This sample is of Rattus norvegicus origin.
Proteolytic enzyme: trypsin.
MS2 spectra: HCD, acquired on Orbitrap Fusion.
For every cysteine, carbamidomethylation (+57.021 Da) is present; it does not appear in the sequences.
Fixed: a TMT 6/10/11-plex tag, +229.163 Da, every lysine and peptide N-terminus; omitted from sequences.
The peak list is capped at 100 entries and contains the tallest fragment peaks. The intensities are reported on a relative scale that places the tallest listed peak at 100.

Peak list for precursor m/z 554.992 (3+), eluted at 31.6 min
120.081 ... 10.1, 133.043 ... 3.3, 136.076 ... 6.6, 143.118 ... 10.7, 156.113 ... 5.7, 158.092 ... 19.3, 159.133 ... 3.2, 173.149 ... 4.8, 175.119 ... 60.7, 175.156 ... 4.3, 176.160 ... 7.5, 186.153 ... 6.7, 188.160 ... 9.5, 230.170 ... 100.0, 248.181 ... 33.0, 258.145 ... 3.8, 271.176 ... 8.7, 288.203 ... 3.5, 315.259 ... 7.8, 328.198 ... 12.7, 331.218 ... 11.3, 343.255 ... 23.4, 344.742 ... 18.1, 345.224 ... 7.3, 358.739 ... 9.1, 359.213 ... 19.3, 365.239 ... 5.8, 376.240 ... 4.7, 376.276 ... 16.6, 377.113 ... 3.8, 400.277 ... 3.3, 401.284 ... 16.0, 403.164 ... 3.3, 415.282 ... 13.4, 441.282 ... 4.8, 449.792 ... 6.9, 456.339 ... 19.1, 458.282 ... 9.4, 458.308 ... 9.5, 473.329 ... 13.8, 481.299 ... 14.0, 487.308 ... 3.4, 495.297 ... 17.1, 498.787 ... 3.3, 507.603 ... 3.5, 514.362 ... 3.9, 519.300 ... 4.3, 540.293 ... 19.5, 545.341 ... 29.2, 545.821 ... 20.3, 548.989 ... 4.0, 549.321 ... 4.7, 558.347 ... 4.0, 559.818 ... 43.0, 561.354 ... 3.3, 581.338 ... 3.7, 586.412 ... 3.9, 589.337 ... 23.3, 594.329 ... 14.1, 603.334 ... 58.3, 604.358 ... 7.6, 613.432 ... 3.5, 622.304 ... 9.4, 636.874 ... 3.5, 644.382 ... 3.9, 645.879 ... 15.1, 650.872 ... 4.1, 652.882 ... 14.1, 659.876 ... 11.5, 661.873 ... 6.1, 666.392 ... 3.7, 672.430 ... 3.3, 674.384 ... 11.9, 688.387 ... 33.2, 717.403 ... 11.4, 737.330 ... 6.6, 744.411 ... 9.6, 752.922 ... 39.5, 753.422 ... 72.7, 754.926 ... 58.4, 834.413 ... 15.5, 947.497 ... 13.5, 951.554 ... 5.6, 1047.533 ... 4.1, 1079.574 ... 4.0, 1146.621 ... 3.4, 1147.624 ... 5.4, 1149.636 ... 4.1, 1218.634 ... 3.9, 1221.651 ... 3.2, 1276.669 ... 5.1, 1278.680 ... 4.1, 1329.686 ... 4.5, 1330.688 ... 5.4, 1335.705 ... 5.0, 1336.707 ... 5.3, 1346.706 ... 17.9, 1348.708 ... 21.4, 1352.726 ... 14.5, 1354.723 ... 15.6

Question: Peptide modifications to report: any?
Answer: No, none to report.

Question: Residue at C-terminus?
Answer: Arginine, symbol R.

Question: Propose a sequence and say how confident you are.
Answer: EKLCESLGLR
ID confidence: almost certain

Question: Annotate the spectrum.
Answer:
y1+ +R: 175.119
y2+ +L: 288.203
y3+ +G: 345.224
y4+ +L: 458.308
y5+ +S: 545.341
y6+ +E: 674.384
y7+ +C: 834.413
y8+ +L: 947.497
y9++ +K: 652.882
b1+ +E: 359.213
b2++ +K: 358.739
b3++ +L: 415.282
b4++ +C: 495.297
b5++ +E: 559.818
b6++ +S: 603.334
b7++ +L: 659.876
b8++ +G: 688.387
y1-NH3+: 158.092
y2-NH3+: 271.176
y3-NH3+: 328.198
y4-NH3+: 441.282
b6-H2O++: 594.329
b7-H2O++: 650.872
a1+: 331.218
parent-H2O+++: 548.989
parent-NH3+++: 549.321
SLG internal: 258.145
CES internal: 377.113
LCE internal: 403.164
immonium C(cam): 133.043
tag ion: 230.170

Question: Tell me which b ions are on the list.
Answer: b1, b2, b3, b4, b5, b6, b7 and b8.

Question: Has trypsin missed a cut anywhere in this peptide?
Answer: 1: after K2.